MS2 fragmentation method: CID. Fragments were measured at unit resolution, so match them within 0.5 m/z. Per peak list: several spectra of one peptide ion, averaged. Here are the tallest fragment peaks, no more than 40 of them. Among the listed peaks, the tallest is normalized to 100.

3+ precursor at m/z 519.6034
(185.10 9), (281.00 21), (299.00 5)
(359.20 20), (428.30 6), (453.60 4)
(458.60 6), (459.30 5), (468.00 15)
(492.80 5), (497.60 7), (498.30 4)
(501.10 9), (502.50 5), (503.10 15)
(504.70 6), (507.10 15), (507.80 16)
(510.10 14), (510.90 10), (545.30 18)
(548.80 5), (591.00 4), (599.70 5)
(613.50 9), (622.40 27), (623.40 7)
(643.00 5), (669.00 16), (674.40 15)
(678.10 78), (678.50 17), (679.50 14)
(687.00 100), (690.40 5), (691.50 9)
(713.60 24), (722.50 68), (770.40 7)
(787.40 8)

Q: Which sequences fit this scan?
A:
  IAEFHTALESVPDK (99%)

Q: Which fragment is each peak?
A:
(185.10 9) b2, (281.00 21) unassigned, (299.00 5) unassigned
(359.20 20) y3, (428.30 6) unassigned, (453.60 4) unassigned
(458.60 6) unassigned, (459.30 5) unassigned, (468.00 15) unassigned
(492.80 5) unassigned, (497.60 7) unassigned, (498.30 4) unassigned
(501.10 9) unassigned, (502.50 5) unassigned, (503.10 15) unassigned
(504.70 6) unassigned, (507.10 15) b9++, (507.80 16) unassigned
(510.10 14) unassigned, (510.90 10) unassigned, (545.30 18) y5
(548.80 5) y10++, (591.00 4) b11-H2O++, (599.70 5) unassigned
(613.50 9) y11-H2O++, (622.40 27) y11++, (623.40 7) unassigned
(643.00 5) unassigned, (669.00 16) unassigned, (674.40 15) y6
(678.10 78) y12-H2O++, (678.50 17) unassigned, (679.50 14) unassigned
(687.00 100) y12++, (690.40 5) unassigned, (691.50 9) unassigned
(713.60 24) y13-H2O++, (722.50 68) y13++, (770.40 7) b7
(787.40 8) y7

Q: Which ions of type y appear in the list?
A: y3, y5, y6, y7, y10, y11, y12 and y13.

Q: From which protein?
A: 26S proteasome regulatory subunit rpn12 (rpn12, P50524), residues 108 to 121.